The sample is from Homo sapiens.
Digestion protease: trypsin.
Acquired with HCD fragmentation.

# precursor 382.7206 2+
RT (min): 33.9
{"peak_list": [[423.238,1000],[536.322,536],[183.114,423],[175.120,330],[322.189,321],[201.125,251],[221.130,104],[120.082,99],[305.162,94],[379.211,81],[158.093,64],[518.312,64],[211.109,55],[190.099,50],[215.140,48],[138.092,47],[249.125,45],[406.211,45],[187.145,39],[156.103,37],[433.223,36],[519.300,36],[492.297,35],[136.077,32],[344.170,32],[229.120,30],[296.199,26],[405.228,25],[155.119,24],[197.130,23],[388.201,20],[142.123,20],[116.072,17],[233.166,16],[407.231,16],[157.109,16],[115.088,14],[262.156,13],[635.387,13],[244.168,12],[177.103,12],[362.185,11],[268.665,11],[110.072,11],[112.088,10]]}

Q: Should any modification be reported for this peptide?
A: No modification to report.

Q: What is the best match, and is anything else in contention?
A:
  EVITFR 0.99

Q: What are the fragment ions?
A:
175.12,y1
322.19,y2
423.24,y3
536.32,y4
268.67,y4++
635.39,y5
229.12,b2
157.11,y1-H2O
158.09,y1-NH3
305.16,y2-NH3
405.23,y3-H2O
406.21,y3-NH3
518.31,y4-H2O
519.30,y4-NH3
211.11,b2-H2O
201.13,a2
187.15,internal IT-CO
197.13,internal IT-H2O
215.14,internal IT
221.13,internal TF-CO
249.13,internal TF
112.09,immonium R-NH3
120.08,immonium F

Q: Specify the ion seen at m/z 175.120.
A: The ion at m/z 175.120 is y1, corresponding to the last residue (R), charge 1+.

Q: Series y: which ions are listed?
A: y1, y2, y3, y4 and y5.

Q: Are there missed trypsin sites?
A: No, none.